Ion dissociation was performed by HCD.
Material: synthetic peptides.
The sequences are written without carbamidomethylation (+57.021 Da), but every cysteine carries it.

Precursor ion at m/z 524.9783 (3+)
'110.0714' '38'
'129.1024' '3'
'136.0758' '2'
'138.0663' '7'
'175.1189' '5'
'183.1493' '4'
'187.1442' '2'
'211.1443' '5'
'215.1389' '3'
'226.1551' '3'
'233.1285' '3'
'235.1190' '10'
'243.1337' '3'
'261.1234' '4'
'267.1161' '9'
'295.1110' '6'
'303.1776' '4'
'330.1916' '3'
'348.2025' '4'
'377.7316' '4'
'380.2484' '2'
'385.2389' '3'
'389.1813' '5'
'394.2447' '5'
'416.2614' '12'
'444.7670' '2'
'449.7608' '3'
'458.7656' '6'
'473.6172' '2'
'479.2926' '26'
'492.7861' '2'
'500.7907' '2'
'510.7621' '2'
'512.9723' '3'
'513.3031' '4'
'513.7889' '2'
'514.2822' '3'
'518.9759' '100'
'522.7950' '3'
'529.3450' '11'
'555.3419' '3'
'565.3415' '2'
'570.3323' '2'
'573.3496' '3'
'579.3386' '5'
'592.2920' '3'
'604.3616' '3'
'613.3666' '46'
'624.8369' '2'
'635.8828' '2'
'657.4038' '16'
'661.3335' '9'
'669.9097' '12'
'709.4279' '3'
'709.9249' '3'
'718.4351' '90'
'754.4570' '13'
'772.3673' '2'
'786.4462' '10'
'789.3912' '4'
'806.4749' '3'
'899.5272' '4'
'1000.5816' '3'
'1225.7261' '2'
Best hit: HPLPKTLEQLIQR (99%)
PTMs: none | Chemical formula: C71H121N21O19 | Precursor neutral mass: 1571.913 Da
Peak identities:
- imm H, 110.07
- y1, 175.12
- int. PL-28, 183.15
- int. TL-28, 187.14
- int. PL, 211.14
- int. TL, 215.14
- int. PK, 226.16
- b2, 235.12
- int. LE, 243.13
- y2, 303.18
- b3-18, 330.19
- b3, 348.20
- b7-18^2+, 385.24
- b7^2+, 394.24
- y3, 416.26
- b8-18^2+, 449.76
- b8^2+, 458.77
- y12^3+, 479.29
- y8^2+, 500.79
- b9-18^2+, 513.79
- b9-17^2+, 514.28
- prec-18^3+, 518.98
- b9^2+, 522.80
- y4, 529.35
- b5-18, 555.34
- b10-18^2+, 570.33
- b5, 573.35
- b10^2+, 579.34
- y10-18^2+, 604.36
- y10^2+, 613.37
- b11^2+, 635.88
- y5, 657.40
- y11^2+, 669.91
- y12-18^2+, 709.43
- y12-17^2+, 709.92
- y12^2+, 718.44
- y6, 786.45
- y7, 899.53
- y8, 1000.58
- y10, 1225.73